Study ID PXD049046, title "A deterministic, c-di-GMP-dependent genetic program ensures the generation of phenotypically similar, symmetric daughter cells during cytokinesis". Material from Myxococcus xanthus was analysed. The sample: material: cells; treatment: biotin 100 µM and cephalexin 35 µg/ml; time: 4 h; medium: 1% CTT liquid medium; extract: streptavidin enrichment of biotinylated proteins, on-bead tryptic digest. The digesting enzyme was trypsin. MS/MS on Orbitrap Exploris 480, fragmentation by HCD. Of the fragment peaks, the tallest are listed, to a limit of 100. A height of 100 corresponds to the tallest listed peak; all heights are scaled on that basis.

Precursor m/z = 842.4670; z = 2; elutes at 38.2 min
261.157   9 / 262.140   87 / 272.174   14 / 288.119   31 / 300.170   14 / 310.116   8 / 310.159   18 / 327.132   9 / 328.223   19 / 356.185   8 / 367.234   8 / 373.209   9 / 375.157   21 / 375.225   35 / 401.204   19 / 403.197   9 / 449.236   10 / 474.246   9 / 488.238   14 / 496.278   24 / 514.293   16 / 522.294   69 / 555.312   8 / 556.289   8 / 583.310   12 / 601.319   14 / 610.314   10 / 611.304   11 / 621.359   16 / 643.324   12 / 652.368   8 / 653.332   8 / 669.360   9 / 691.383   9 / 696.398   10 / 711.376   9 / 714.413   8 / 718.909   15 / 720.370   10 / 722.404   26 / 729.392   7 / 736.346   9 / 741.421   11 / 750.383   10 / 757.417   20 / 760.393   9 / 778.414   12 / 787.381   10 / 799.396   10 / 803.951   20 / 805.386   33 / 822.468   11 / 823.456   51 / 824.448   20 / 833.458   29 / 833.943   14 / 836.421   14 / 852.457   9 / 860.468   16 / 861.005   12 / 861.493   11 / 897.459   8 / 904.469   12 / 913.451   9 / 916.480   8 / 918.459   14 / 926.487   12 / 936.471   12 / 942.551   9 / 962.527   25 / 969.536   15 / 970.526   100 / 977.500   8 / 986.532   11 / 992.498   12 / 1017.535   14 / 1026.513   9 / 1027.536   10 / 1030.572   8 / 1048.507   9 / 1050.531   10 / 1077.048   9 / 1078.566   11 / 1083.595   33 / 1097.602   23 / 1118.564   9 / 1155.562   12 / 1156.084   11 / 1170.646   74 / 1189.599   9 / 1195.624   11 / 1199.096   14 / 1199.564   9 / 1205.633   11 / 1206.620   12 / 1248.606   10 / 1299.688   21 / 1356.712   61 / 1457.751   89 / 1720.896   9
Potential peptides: {"LLTGESLFTTVFLN(+0.98)K": "95%"}
Calculated mass: 1682.9131 Da; Error: +3.8 ppm; Bonds covered: 12 of 14; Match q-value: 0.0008; Precursor neutral mass: 1682.919 Da; Stretches of unproven order: N14-K15
Fragment annotation:
m/z 262.140: y2
m/z 375.225: y3
m/z 522.294: y4
m/z 621.359: y5
m/z 722.404: y6
m/z 823.456: y7
m/z 970.526: y8
m/z 1083.595: y9
m/z 1170.646: y10
m/z 1299.688: y11
m/z 1356.712: y12
m/z 1457.751: y13
m/z 729.392: y13^2+
m/z 328.223: b3
m/z 514.293: b5
m/z 601.319: b6
m/z 714.413: b7
m/z 962.527: b9
m/z 720.370: y13-18^2+
m/z 367.234: b4-18
m/z 496.278: b5-18
m/z 583.310: b6-18
m/z 696.398: b7-18
m/z 833.458: precursor-18^2+
m/z 833.943: precursor-17^2+
m/z 288.119: internal TGE
m/z 401.204: internal LTGE